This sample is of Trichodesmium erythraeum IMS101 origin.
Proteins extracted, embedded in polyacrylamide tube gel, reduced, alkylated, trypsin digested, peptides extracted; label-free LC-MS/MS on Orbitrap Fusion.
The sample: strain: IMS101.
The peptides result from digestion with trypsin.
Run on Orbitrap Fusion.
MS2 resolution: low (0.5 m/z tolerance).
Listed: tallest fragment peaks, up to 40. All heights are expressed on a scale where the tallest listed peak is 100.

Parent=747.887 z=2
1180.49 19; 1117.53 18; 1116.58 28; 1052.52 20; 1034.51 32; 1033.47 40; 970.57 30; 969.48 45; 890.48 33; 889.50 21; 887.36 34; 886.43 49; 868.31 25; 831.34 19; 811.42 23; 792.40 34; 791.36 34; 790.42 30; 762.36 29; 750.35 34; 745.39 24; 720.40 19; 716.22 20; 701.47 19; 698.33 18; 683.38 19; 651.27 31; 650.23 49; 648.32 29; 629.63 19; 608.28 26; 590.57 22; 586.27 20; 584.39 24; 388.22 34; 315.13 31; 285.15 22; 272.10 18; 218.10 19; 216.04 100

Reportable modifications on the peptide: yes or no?
Yes. The peptide carries the following: oxidation on M4 and oxidation on M9.

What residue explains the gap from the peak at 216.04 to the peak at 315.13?
A gap of 99.09 fits valine (V), residue mass 99.07.

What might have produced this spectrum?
{"TNVM(ox)GTLNM(ox)LGLAK": "high, 99%"}

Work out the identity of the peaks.
y2 +AK: 218.10
y4 +GL: 388.22
y6 +M(ox)L: 648.32
y7 +N: 762.36
y10 +GTL: 1033.47
y11 +M(ox): 1180.49
b2 +TN: 216.04
b3 +V: 315.13
y7-NH3: 745.39
b7-NH3: 716.22
y10 M+1: 1034.51

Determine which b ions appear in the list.
b2 and b3.